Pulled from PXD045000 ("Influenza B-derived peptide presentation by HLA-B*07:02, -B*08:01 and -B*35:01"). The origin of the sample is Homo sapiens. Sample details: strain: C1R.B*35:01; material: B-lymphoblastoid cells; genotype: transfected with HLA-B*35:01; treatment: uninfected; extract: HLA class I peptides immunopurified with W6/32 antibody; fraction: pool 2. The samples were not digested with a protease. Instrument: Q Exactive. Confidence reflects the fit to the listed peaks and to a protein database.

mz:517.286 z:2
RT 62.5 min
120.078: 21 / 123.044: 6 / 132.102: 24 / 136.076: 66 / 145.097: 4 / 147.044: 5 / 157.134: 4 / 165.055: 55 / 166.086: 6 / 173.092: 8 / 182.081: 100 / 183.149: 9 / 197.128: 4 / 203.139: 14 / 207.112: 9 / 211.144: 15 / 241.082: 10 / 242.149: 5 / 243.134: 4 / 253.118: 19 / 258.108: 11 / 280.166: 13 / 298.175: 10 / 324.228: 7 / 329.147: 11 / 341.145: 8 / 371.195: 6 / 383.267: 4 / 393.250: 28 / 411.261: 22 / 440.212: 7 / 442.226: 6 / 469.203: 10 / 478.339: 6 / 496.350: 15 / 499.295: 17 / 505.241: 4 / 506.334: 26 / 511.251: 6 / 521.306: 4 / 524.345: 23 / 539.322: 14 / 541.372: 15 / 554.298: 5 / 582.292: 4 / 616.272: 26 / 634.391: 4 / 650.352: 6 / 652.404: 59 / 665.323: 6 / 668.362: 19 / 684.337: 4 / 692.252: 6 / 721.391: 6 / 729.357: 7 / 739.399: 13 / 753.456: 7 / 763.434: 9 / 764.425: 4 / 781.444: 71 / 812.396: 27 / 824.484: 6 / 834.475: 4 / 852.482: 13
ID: LPLSIQEAY
Probability correct: 90%
Alternative assignments: PLLSIQEAY (confidence 5%)
These differ by one swap of neighbours.
Monoisotopic mass: 1032.5492 Da; Explained intensity: 62%; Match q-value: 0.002; Protein: tRNA-splicing endonuclease subunit Sen54 (TSEN54, Q7Z6J9); Position in protein: 133-141; Protein's organism: Homo sapiens; Residues whose order the peaks leave open: L1-P2
Assignments (best match): 136.076 [imm. Y]; 182.081 [y1]; 183.149 [a2]; 211.144 [b2]; 242.149 [internal IQ]; 253.118 [y2]; 258.108 [internal QE]; 280.166 [internal PLS-H2O]; 298.175 [internal PLS]; 324.228 [b3]; 329.147 [internal QEA]; 371.195 [internal IQE]; 383.267 [a4]; 393.250 [b4-H2O]; 411.261 [b4]; 442.226 [internal IQEA]; 496.350 [a5]; 506.334 [b5-H2O]; 524.345 [b5]; 539.322 [internal PLSIQ]; 634.391 [b6-H2O]; 652.404 [b6]; 668.362 [internal PLSIQE]; 763.434 [b7-H2O]; 764.425 [b7-NH3]; 781.444 [b7]; 824.484 [a8]; 834.475 [b8-H2O]; 852.482 [b8]